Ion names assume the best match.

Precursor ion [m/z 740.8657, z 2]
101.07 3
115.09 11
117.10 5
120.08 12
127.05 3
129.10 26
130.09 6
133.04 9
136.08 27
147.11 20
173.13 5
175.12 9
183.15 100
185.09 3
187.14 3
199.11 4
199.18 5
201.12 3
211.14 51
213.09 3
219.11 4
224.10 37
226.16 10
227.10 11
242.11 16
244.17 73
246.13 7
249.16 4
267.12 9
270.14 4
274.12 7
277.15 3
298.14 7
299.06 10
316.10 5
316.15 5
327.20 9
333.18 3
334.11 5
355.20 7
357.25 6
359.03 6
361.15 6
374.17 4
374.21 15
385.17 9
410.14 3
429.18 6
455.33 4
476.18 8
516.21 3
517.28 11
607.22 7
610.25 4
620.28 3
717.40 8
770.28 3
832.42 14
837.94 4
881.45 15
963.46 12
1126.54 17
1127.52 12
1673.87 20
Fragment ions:
147.11,y1
244.17,y2
357.25,y3
517.28,y4
717.40,y6
832.42,y7
963.46,y8
1126.54,y9
242.11,b3
355.20,b4
129.10,y1-H2O
130.09,y1-NH3
226.16,y2-H2O
127.05,b2-H2O
224.10,b3-H2O
327.20,a4
298.14,internal DSL-H2O
316.10,internal MDS-H2O
316.15,internal DSL
334.11,internal MDS
361.15,internal SLC(+57.02)
374.21,internal PLY
410.14,internal YMD
476.18,internal DSLC(+57.02)
620.28,internal PLYMD
133.04,imm C(cam)
136.08,imm Y
Hits:
#1 GSPLYMDSLC(+57.02)IPK (prob. 99%)
Modified residues: carbamidomethylation on C10
Precursor mass error: +4.5 ppm
Explained intensity: 49%
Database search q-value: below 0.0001
From protein: ABC transporter, solute-binding protein (FUT82_00675, A0A0B7GUI3)
Residues: 254-266
Observed mass: 1479.717 Da

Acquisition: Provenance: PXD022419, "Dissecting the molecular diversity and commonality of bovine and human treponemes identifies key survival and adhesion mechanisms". Experimental condition: material: cell pellet. Cleavage enzyme: trypsin. Mass spectrometer used: Q Exactive.